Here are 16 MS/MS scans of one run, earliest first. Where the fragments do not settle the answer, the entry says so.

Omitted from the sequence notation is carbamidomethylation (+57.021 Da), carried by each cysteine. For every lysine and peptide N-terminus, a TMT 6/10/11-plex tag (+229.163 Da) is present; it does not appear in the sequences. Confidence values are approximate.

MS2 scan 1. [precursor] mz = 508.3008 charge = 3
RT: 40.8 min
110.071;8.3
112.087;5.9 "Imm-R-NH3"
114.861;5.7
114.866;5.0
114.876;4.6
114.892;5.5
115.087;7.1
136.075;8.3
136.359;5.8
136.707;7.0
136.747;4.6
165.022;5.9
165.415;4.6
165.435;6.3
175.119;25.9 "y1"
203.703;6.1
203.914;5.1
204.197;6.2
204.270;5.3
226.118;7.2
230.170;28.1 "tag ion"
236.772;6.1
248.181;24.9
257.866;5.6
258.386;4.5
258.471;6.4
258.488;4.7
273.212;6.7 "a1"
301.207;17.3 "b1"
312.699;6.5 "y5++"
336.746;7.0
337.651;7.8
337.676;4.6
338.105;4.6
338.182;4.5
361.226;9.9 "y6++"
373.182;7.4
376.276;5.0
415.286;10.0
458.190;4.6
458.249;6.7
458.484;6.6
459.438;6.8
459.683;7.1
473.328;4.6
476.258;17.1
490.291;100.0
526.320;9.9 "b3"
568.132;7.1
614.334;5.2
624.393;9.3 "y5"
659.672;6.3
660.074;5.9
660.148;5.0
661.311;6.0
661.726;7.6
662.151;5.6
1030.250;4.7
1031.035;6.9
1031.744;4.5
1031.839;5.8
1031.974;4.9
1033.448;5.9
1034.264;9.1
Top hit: APQTSSPPPVRR with an M+1 precursor, probability 45%

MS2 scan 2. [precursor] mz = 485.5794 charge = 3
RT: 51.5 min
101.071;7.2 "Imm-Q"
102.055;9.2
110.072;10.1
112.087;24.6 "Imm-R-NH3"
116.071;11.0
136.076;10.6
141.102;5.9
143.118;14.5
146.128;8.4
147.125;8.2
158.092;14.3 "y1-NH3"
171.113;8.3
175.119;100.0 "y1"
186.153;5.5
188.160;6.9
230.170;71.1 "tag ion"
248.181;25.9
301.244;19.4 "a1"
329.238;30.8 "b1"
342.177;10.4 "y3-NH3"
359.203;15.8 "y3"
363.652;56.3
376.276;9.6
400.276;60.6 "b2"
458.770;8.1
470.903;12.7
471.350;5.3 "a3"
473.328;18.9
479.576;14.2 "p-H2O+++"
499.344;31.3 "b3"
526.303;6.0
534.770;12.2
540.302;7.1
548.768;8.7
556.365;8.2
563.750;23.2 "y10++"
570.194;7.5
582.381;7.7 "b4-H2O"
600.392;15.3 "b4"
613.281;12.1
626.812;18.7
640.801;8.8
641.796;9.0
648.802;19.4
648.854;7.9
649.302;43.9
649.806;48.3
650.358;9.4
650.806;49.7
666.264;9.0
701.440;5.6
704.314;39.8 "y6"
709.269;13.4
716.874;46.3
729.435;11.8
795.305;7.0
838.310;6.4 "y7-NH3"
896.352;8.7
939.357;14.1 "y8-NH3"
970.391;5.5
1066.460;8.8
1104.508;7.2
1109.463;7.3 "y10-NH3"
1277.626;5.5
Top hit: VAVTEGCQPSR, carrying a sodium ion in place of a proton (+21.982 Da) at an undetermined site, probability 90%
Protein's organism: Mus musculus

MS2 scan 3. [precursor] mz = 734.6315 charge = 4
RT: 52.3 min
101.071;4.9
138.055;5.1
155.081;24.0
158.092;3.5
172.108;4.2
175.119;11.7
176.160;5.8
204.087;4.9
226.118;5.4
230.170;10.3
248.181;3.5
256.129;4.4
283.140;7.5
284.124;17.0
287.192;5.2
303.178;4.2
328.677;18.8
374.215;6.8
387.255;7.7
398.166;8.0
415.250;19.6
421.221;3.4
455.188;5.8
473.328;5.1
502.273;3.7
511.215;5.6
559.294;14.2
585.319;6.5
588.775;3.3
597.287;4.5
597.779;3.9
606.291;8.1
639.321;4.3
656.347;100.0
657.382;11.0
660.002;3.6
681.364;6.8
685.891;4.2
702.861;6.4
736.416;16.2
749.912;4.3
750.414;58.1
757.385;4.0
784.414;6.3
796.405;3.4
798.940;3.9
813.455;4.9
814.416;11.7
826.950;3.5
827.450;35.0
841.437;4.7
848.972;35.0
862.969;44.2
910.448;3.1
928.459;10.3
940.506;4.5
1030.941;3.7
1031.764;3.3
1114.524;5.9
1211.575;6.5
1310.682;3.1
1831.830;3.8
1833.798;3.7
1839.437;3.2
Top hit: none found

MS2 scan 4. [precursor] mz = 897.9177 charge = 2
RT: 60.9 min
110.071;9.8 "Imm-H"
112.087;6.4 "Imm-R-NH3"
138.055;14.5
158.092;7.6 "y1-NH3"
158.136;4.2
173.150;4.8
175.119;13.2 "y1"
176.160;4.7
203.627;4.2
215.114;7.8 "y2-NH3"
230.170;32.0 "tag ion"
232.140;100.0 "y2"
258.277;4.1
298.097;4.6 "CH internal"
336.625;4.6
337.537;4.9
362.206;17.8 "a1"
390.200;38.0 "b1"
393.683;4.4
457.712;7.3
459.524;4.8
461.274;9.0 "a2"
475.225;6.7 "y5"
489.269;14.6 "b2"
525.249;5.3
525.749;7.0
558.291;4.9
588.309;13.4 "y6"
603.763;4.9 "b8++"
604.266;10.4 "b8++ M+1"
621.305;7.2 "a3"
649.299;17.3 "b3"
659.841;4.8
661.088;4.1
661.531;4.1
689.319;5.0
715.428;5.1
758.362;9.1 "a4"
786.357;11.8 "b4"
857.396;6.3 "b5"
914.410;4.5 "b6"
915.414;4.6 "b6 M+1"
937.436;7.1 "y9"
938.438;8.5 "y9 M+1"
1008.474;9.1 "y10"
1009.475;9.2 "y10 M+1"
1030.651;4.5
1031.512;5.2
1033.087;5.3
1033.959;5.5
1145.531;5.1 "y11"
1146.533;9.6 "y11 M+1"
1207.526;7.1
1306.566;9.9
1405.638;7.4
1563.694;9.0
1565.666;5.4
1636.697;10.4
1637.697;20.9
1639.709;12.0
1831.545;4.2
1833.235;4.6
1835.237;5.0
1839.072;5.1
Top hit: CVCHAGYELGADGR with an M+1 precursor, probability 99%
Elemental formula: C71[13C]4H117N22[15N]O24S2
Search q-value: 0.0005
Protein's organism: Mus musculus

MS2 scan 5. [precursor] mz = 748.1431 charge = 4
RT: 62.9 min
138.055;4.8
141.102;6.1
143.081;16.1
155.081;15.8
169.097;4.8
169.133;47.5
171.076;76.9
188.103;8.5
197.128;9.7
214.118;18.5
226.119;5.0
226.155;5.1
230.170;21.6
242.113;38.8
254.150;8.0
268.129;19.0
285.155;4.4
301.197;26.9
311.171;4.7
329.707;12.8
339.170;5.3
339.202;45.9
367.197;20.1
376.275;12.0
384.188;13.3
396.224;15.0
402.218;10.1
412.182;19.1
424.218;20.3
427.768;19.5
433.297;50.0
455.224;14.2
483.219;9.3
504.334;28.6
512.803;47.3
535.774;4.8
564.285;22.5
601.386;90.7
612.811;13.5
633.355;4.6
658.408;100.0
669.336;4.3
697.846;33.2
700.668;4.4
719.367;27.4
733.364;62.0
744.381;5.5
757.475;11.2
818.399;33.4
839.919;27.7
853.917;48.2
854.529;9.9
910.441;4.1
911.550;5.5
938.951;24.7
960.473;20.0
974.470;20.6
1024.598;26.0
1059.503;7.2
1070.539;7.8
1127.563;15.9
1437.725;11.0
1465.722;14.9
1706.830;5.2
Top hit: no reliable match

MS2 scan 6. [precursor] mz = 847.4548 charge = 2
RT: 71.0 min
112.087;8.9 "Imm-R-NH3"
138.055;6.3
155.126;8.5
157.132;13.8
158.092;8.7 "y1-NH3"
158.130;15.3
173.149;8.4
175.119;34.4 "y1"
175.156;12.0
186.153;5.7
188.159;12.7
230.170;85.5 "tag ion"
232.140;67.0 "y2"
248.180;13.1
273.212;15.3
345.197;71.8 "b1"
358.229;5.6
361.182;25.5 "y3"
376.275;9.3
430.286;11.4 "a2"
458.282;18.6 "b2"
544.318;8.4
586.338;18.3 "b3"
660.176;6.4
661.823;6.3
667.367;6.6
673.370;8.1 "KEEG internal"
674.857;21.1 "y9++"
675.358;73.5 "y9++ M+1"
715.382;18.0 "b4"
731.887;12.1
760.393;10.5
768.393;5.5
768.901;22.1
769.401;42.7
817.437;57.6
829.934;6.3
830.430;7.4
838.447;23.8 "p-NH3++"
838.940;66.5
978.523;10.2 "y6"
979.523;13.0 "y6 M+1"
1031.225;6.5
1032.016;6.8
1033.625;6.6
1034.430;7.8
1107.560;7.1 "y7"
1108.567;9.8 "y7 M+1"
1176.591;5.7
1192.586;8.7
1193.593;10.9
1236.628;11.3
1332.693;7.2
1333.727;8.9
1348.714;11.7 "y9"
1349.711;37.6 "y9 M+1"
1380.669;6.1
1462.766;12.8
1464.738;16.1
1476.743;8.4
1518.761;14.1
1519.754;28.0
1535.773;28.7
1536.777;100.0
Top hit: DLQEMKEEGR with an M+1 precursor, probability 99%
Elemental formula: C65[13C]8H123N17[15N]2O24S
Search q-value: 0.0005
Protein's organism: Mus musculus

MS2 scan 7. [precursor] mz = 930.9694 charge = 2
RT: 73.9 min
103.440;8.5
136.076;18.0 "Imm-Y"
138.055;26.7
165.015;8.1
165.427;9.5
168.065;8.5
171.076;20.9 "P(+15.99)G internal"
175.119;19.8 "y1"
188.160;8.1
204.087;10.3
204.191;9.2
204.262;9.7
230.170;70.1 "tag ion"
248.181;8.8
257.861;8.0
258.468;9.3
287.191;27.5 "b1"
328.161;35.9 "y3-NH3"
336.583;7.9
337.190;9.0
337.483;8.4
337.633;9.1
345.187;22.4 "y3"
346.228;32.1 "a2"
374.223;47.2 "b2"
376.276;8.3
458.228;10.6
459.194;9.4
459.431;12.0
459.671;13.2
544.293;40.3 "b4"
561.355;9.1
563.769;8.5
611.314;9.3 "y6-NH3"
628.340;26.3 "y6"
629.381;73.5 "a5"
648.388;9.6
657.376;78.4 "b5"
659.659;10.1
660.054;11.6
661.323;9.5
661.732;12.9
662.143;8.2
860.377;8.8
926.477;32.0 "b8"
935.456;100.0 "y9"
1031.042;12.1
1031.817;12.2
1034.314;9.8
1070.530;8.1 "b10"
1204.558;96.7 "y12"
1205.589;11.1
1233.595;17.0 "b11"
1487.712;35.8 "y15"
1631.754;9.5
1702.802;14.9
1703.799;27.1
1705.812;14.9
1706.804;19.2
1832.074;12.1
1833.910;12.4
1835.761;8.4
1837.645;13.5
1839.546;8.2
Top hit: GSP(+15.99)GIPGDSGYP(+15.99)GLP(+15.99)GR, probability 75%

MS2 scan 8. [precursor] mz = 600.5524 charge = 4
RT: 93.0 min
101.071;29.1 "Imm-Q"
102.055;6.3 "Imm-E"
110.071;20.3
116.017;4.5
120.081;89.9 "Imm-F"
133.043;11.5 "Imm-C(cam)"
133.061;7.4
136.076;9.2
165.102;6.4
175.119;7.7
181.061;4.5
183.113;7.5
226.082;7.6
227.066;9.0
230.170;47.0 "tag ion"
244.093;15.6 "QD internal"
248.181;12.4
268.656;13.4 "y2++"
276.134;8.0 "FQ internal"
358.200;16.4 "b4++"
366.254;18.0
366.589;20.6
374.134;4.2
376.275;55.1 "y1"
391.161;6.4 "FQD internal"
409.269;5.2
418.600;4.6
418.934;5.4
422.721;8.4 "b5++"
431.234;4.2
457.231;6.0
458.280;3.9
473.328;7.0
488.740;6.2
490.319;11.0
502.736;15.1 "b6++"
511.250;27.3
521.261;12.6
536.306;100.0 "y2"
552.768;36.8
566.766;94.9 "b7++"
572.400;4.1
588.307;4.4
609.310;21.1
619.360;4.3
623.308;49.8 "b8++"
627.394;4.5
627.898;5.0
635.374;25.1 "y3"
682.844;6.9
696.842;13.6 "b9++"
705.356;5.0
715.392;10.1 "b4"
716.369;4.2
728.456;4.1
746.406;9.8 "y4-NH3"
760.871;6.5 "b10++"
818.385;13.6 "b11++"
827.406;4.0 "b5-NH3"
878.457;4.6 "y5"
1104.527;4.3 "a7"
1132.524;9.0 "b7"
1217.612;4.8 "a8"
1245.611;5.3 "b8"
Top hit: RDVDECQLFQDQVCK with an M+1 precursor, probability 99%
Elemental formula: C95[13C]8H166N26[15N]2O33S2
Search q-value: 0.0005
Protein's organism: Mus musculus

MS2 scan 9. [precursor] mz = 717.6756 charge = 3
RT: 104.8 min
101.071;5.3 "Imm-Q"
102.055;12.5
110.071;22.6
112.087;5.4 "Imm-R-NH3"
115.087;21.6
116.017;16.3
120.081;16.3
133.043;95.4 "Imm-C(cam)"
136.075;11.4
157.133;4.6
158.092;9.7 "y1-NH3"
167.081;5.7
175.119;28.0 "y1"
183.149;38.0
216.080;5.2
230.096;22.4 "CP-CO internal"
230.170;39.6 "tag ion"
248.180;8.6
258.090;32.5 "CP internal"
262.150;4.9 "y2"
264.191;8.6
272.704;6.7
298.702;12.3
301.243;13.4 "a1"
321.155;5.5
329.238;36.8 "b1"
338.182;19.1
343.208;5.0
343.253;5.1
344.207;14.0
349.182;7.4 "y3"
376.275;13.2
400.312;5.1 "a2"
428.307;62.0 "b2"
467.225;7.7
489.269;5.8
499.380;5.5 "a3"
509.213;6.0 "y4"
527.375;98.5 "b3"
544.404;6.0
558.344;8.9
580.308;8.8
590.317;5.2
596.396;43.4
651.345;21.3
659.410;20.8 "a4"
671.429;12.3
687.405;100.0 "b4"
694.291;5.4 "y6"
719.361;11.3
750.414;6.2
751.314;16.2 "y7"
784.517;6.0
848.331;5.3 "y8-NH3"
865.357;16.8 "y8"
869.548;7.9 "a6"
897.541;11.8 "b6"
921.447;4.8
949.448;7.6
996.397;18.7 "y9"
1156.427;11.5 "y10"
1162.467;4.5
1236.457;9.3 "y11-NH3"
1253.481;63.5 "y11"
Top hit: VVVCPLPCMNGGQCSSR with an M+1 precursor, probability 99%
Elemental formula: C84[13C]4H149N26[15N]O27S4
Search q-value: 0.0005
Protein's organism: Mus musculus

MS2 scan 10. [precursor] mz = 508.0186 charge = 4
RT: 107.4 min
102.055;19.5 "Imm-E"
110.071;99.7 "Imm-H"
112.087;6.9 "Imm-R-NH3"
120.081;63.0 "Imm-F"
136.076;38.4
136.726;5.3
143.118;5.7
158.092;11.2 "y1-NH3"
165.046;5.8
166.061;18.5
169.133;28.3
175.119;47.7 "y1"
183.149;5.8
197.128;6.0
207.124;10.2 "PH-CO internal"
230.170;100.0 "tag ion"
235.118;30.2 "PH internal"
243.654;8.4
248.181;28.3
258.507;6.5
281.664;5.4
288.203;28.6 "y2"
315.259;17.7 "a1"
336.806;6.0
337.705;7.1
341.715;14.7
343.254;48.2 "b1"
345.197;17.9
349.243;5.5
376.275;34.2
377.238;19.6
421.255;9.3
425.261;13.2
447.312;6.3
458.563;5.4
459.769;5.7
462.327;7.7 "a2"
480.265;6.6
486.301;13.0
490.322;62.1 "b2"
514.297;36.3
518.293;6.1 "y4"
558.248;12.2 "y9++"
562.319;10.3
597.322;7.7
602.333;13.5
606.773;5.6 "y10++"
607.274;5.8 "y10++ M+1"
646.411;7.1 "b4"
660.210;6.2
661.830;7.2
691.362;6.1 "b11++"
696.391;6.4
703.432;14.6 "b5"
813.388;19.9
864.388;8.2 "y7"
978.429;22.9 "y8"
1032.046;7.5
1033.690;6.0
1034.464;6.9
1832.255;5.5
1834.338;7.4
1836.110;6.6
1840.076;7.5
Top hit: IFVGGIPHNCGETELR with an M+1 precursor, probability 99%
Elemental formula: C86[13C]4H143N24[15N]O26S
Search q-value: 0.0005
Protein's organism: Mus musculus

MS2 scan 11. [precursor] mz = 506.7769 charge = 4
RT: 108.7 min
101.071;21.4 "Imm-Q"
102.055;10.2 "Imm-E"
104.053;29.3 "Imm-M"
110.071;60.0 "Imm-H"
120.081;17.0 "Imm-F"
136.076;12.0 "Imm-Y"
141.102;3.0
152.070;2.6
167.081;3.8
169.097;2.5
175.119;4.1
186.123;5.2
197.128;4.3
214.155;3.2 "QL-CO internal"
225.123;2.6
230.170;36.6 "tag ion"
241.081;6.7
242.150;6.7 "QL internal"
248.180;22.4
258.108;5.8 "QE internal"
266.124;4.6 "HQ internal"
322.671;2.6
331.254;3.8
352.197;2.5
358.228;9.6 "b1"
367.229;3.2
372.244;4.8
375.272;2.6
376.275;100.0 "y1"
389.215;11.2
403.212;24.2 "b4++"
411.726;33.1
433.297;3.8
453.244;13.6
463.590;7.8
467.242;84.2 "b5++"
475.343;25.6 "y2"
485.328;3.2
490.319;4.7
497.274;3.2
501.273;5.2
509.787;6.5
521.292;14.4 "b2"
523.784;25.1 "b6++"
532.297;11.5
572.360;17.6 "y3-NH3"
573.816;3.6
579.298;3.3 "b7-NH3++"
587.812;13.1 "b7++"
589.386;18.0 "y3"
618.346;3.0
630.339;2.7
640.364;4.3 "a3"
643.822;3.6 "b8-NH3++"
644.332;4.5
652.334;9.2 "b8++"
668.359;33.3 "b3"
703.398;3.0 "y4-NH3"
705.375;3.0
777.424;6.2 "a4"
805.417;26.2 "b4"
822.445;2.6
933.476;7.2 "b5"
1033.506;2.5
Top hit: QYFHQLQEMNVK with an M+1 precursor, probability 99%
Elemental formula: C86[13C]8H145N21[15N]2O24S
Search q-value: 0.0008
Protein's organism: Mus musculus

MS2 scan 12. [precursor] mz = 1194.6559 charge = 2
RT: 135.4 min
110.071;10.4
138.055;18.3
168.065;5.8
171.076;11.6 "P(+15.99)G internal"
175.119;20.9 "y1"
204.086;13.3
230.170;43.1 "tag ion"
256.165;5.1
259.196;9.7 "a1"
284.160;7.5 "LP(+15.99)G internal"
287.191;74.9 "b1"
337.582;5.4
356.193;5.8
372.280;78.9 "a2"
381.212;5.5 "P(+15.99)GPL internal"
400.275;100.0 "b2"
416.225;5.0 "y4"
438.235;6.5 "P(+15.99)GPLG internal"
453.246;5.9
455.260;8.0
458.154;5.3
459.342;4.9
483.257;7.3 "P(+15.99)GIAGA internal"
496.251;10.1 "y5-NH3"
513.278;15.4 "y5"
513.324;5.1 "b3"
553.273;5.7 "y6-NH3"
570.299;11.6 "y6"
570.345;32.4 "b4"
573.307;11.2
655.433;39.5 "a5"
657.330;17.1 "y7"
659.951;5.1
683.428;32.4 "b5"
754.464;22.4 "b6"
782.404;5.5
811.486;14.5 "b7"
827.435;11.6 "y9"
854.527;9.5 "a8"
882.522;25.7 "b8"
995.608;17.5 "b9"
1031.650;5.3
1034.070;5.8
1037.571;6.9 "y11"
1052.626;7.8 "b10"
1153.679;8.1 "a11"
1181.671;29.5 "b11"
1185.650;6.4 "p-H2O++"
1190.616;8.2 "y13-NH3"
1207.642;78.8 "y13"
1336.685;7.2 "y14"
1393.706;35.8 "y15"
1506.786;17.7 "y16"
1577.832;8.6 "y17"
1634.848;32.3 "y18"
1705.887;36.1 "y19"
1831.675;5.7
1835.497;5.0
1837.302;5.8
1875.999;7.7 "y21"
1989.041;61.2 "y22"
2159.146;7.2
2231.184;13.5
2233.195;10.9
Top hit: GLP(+15.99)GIAGALGEP(+15.99)GPLGISGPP(+15.99)GAR, probability 75%

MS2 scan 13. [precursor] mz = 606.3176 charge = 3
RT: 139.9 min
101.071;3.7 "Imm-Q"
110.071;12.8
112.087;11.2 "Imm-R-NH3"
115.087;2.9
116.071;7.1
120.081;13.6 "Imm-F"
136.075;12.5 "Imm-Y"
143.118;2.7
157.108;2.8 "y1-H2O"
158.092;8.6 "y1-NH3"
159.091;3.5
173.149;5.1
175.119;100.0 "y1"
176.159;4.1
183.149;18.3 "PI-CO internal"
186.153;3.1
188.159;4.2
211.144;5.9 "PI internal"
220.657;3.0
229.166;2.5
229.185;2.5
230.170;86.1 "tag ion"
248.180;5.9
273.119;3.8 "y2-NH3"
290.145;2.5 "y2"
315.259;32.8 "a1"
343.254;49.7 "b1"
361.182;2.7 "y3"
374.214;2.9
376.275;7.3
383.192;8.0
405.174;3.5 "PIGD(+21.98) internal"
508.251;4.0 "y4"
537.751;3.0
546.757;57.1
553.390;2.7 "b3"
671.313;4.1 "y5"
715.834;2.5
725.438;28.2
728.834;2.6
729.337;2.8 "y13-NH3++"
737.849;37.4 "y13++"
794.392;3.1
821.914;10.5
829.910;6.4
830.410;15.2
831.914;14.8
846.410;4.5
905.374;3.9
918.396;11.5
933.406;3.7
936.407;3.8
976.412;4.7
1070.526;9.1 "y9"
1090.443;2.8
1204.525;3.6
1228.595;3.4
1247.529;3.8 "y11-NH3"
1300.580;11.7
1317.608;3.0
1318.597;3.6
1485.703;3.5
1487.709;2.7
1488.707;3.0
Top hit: LPIGDVATQYFADR with a sodium ion in place of a proton (+21.982 Da); the site is not settled, probability 90%
Protein's organism: Mus musculus

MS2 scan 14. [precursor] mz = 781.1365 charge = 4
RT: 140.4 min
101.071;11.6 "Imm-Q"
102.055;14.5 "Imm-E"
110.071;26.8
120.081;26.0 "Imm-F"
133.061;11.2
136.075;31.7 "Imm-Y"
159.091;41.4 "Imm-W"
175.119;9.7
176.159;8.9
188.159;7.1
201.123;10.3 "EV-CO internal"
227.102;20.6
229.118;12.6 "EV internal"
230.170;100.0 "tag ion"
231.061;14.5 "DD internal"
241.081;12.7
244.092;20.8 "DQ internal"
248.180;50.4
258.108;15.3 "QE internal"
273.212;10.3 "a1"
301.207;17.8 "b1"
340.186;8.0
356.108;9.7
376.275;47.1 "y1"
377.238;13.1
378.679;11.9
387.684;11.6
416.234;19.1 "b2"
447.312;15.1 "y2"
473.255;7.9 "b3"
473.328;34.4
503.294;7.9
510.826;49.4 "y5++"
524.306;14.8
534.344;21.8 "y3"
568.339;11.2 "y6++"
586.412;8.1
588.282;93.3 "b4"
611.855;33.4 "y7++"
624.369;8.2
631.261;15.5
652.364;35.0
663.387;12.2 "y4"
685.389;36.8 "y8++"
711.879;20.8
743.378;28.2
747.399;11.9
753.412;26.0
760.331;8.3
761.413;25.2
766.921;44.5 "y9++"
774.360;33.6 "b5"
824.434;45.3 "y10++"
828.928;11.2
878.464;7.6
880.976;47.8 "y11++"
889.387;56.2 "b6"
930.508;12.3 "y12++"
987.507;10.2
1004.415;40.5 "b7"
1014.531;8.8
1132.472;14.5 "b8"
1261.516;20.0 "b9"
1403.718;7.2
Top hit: ADGDWDDQEVLDYFSDKESAK with an M+1 precursor, probability 99%
Elemental formula: C129[13C]12H209N28[15N]3O48
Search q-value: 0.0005
Protein's organism: Mus musculus

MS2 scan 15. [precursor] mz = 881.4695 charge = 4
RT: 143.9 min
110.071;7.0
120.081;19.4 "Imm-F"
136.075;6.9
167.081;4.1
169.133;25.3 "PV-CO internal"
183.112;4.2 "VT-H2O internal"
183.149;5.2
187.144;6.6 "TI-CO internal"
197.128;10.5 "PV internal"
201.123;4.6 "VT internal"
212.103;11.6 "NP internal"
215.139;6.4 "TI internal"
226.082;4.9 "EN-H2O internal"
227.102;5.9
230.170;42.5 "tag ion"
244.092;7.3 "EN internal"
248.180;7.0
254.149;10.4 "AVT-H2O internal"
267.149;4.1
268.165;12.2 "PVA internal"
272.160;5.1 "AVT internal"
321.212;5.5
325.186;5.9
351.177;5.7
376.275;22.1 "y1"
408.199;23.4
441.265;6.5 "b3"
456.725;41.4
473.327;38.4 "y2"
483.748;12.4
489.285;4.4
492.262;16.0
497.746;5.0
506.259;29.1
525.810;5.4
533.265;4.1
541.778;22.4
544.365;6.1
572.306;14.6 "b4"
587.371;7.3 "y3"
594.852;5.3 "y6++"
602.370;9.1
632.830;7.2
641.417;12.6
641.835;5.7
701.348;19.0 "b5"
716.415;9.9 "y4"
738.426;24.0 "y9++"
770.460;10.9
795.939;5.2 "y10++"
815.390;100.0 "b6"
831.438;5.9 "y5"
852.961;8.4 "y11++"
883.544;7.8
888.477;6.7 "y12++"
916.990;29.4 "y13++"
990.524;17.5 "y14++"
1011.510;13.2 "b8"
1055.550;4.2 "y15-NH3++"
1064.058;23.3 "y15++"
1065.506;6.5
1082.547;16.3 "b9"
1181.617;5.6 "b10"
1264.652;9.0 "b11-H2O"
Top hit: GPGMENPVAVTIFFGANDSSLKDENPK with an M+1 precursor, probability 99%
Elemental formula: C148[13C]12H252N35[15N]3O48S
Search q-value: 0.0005
Protein's organism: Mus musculus

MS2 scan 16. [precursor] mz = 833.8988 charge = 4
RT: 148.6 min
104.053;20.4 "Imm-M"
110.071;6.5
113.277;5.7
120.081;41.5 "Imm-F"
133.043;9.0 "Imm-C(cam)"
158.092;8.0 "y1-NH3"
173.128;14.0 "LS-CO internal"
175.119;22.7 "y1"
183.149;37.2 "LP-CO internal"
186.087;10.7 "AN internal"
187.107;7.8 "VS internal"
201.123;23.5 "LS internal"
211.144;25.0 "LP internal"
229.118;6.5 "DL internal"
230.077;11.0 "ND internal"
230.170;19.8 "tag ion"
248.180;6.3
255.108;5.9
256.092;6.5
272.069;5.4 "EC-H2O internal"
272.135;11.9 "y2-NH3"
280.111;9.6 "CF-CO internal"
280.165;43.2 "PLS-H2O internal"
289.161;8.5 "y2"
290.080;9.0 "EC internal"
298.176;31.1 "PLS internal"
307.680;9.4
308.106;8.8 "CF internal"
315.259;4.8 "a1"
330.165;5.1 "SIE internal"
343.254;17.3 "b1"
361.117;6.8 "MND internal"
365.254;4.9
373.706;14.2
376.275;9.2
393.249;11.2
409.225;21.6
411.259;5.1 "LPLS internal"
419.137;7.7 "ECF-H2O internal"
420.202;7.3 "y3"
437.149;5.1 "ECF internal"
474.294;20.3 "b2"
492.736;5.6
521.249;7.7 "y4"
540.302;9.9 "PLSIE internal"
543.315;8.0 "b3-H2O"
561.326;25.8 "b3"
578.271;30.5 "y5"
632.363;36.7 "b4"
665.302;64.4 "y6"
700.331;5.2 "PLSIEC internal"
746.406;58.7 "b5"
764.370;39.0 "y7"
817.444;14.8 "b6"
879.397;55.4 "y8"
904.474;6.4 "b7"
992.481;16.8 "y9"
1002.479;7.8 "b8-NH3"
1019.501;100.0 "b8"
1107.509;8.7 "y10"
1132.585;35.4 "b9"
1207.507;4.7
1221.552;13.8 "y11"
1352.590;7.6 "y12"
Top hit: LMSANASDLPLSIECFMNDIDVSGTMNR with an M+2 precursor, probability 99%
Elemental formula: C136[13C]4H229N36[15N]O48S4
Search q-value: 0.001
Protein's organism: Mus musculus

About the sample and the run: Organism: Mus musculus. Primary mouse lung fibroblasts were adapted for two weeks to different temperatures and medium osmolarities to study proteome and phosphoproteome adaptation to changes in water potential. Ten samples (five conditions in duplicate) were TMT-labelled, pooled and fractionated. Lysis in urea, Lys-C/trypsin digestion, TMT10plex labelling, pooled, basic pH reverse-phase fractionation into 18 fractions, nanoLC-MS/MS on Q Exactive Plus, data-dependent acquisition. The sample: material: primary lung fibroblasts; tmt channels: control, hypoosmotic, hyperosmotic, low temperature, high temperature (duplicates) mixed in one run. Peptides were generated by digestion with trypsin. Fragmentation by HCD.